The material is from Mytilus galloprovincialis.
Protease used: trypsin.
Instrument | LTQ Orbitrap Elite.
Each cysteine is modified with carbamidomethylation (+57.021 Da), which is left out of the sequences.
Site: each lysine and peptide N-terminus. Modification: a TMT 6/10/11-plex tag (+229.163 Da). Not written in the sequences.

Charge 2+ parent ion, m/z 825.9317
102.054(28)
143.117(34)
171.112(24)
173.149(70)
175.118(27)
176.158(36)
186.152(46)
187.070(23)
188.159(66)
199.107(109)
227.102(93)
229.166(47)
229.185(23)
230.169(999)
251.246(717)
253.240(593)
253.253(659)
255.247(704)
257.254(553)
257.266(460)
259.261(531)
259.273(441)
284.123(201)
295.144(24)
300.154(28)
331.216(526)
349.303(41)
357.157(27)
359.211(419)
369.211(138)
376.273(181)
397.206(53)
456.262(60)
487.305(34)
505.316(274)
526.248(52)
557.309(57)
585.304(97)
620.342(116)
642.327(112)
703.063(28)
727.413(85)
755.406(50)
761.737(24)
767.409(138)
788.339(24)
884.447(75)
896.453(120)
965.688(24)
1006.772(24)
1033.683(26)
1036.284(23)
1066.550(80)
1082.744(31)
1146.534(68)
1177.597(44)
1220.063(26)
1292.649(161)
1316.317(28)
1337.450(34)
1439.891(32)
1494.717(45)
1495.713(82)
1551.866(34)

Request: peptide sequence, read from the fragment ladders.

Precursor (2+) at m/z 825.9317: neutral mass 1649.849 Da.

y series, read from the C-terminus, beginning at water plus a proton (19.018):
y1 376.273: +357.255 = K(+229.16)
y2 505.316: +129.043 = E
y3 620.342: +115.026 = D
y4 767.409: +147.067 = F
y5 896.453: +129.044 = E
y7 1066.550: +170.097 = a gap, perhaps A + V, or G + L/I
y9 1292.649: +226.099 = a gap, perhaps E + P
Spacing between the final y ion and MH+: 358.21 = E with the terminal +229.16

b series, reading in from the N-terminus, initial value a proton (1.007):
b1 359.211: +358.204 = E with the terminal +229.16
b2 456.262: +97.051 = P
b3 585.304: +129.042 = E
b4 642.327: +57.023 = G
b5 755.406: +113.079 = L/I
b6 884.447: +129.041 = E
b8 1146.534: +262.087 = a gap, perhaps D + F, or M + M
Delta mass, final b ion to full peptide (MH+ minus water): 486.31 = a gap, perhaps E + K(+229.16)

Peptide match EPEGIEFDEK; calc. mass 1649.855 Da. The ladders do not distinguish L from I.

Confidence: confident
Peak identities: 102.054 = imm E; 230.169 = cleaved tag; 284.123 = internal PEG; 300.154 = internal EGI; 331.216 = a(1); 359.211 = b(1); 376.273 = y(1); 397.206 = internal PEGI; 456.262 = b(2); 487.305 = y(2)-H2O; 505.316 = y(2); 526.248 = internal PEGIE; 557.309 = a(3); 585.304 = b(3); 620.342 = y(3); 642.327 = b(4); 727.413 = a(5); 755.406 = b(5); 767.409 = y(4); 884.447 = b(6); 896.453 = y(5); 1066.550 = y(7); 1146.534 = b(8); 1177.597 = y(8)-H2O; 1292.649 = y(9)